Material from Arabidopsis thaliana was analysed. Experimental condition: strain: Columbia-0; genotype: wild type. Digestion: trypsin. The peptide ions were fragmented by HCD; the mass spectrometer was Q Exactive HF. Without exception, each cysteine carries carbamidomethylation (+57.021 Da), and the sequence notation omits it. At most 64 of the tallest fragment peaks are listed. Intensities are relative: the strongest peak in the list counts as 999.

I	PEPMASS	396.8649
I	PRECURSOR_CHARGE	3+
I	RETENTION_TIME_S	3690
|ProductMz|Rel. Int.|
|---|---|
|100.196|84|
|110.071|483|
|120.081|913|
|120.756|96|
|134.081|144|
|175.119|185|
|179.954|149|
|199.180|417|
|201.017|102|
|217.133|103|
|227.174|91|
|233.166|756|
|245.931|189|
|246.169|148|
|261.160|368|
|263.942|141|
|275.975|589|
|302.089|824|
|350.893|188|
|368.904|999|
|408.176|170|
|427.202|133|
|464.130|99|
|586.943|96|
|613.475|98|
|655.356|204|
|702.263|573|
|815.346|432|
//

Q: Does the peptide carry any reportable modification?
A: No, none.

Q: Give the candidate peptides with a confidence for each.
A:
1) IFILCDHDR, near certain

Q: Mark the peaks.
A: F immonium (120.081), a2 (233.166), y5 (702.263), H immonium (110.071), y6 (815.346), internal IL-CO (199.180), b2 (261.160), y1 (175.119), y6(2+) (408.176), y3 (427.202), internal IL (227.174)